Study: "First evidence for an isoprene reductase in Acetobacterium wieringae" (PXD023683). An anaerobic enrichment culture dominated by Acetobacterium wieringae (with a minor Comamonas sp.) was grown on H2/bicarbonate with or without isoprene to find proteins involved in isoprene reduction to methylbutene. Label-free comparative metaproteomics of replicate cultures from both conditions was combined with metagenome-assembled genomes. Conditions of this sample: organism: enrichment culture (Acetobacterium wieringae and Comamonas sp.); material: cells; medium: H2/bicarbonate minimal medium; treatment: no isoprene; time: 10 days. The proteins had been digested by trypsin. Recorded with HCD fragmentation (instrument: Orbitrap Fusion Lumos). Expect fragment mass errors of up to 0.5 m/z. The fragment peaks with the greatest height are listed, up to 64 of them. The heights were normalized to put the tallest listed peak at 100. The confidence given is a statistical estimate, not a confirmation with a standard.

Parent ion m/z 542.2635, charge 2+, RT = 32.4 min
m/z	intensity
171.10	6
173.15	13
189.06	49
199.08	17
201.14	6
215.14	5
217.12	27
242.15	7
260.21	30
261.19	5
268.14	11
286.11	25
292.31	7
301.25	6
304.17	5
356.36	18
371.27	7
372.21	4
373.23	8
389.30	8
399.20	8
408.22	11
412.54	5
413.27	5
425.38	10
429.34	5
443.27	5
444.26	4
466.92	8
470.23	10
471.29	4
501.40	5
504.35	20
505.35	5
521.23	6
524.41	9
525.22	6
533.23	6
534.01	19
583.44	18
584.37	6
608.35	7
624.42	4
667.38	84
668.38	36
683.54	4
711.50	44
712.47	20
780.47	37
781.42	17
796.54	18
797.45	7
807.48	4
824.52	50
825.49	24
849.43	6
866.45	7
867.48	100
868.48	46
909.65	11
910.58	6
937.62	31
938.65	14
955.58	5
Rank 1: DTSLYDELK (99%)
Formula: C47H74N10O19
Theoretical neutral mass: 1082.5132 Da
Mass error: -0.7 ppm
Matched intensity: 65%
Bonds covered: 7 of 8
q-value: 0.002
Observed mass: 1082.512 Da
Fragment assignments:
171.10	6	n/a
173.15	13	n/a
189.06	49	a2
199.08	17	b2-H2O
201.14	6	n/a
215.14	5	n/a
217.12	27	b2
242.15	7	y2-H2O
260.21	30	y2
261.19	5	n/a
268.14	11	n/a
286.11	25	b3-H2O
292.31	7	n/a
301.25	6	n/a
304.17	5	b3
356.36	18	n/a
371.27	7	y3-H2O
372.21	4	n/a
373.23	8	n/a
389.30	8	y3
399.20	8	b4-H2O
408.22	11	n/a
412.54	5	n/a
413.27	5	n/a
425.38	10	y7-H2O^2
429.34	5	n/a
443.27	5	n/a
444.26	4	n/a
466.92	8	n/a
470.23	10	n/a
471.29	4	n/a
501.40	5	n/a
504.35	20	y4
505.35	5	y4 13C
521.23	6	n/a
524.41	9	n/a
525.22	6	n/a
533.23	6	n/a
534.01	19	n/a
583.44	18	n/a
584.37	6	n/a
608.35	7	n/a
624.42	4	n/a
667.38	84	y5
668.38	36	y5 13C
683.54	4	n/a
711.50	44	n/a
712.47	20	n/a
780.47	37	y6
781.42	17	y6 13C
796.54	18	n/a
797.45	7	n/a
807.48	4	n/a
824.52	50	b7
825.49	24	b7 13C
849.43	6	y7-H2O
866.45	7	n/a
867.48	100	y7
868.48	46	y7 13C
909.65	11	n/a
910.58	6	n/a
937.62	31	b8
938.65	14	b8 13C
955.58	5	n/a